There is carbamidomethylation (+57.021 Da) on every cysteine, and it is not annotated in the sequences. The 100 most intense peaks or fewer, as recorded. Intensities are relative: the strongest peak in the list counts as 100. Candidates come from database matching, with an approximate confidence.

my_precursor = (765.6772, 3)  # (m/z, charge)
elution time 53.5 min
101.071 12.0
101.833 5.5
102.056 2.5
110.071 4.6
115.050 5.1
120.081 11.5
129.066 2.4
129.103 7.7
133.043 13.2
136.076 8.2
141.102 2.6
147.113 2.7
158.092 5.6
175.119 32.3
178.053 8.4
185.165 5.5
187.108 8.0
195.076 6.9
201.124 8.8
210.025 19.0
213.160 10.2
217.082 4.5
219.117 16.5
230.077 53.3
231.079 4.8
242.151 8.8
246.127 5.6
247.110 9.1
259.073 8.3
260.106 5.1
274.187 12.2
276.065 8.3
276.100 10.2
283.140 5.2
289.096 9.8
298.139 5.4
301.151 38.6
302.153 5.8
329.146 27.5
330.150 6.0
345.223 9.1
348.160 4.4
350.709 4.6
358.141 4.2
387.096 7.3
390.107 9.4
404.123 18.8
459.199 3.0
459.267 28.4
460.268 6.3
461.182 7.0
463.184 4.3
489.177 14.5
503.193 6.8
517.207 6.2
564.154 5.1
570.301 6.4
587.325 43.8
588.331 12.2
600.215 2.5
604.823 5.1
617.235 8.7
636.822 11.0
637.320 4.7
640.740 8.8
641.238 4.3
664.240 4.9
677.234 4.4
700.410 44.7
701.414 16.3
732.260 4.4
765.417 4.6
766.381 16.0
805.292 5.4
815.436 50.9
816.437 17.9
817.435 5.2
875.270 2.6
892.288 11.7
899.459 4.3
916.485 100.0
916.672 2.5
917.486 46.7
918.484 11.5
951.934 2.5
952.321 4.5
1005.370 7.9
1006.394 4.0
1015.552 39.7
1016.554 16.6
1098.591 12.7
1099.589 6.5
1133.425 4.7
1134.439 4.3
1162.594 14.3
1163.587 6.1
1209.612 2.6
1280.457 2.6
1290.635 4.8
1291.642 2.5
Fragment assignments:
| m/z | ion |
|---|---|
| 916.49 | y8 |
| 230.08 | b3 |
| 815.44 | y7 |
| 917.49 | y8 13C |
| 700.41 | y6 |
| 587.33 | y5 |
| 1015.55 | y9 |
| 301.15 | a4 |
| 175.12 | y1 |
| 459.27 | y4 |
| 329.15 | b4 |
| 404.12 | internal CQD |
| 816.44 | y7 13C |
| 1016.55 | y9 13C |
| 219.12 | internal M(+15.99)V-CO |
| 701.41 | y6 13C |
| 489.18 | b5 |
| 1162.59 | y10 |
| 133.04 | immonium C(cam) |
| 1098.59 | y10-CH4SO |
| 274.19 | y2 |
| 588.33 | y5 13C |
| 101.07 | immonium Q |
| 892.29 | b8 |
| 918.48 | y8 13C2 |
| 636.82 | y11-H2O^2 |
| 276.10 | internal QM(+15.99) |
| 289.10 | internal CQ |
| 345.22 | y3 |
| 247.11 | internal M(+15.99)V |
| 201.12 | internal VT |
| 242.15 | internal IQ |
| 617.24 | b6 |
| 276.07 | internal DC |
| 1005.37 | b9 |
| 461.18 | a5 |
| 503.19 | internal DVCQ |
| 1099.59 | y10-CH4SO 13C |
| 570.30 | y5-NH3 |
| 460.27 | y4 13C |
| 517.21 | internal QDCI |
| 330.15 | internal M(+15.99)VT-H2O |
| 302.15 | a4 13C |
| 158.09 | y1-NH3 |
| 817.44 | y7 13C2 |
| 115.05 | b2 |
| 564.15 | internal CQDC |
| 260.11 | internal VC |
| 231.08 | b3 13C |
| 1290.64 | y11 |
| 637.32 | y11-H2O^2 13C |
| 1133.43 | b10 |
| 350.71 | y6^2 |
| 217.08 | internal TD |
| 348.16 | internal M(+15.99)VT |
| 732.26 | b7 |
| 463.18 | internal M(+15.99)VTD |
| 899.46 | y8-NH3 |
| 875.27 | b8-NH3 |
| 1291.64 | y11 13C |
Interpretation: GGDVCQDCIQM(+15.99)VTDIQNAVR 99%
Calculated monoisotopic mass: 2294.0090 Da | Precursor mass error: +0.4 ppm | Cleavages seen: 18 of 19 | Precursor neutral mass: 2294.010 Da | Cleavage: one end was not made by the enzyme

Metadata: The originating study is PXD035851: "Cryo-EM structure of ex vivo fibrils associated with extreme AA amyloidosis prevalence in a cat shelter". Sample from Felis catus. Kidney amyloid fibrils extracted by collagenase digestion, Tris-EDTA homogenisation and water extraction; urea/DTT solubilised, alkylated, trypsin digested, C18 cleanup; nanoLC C18 70 min gradient, Q Exactive positive mode, top-10 HCD DDA. Sample details: strain: domestic short hair; material: kidney; health: AA amyloidosis with renal failure; setting: animal shelter. The proteins underwent trypsin digestion. Instrument and fragmentation method: Q Exactive, HCD.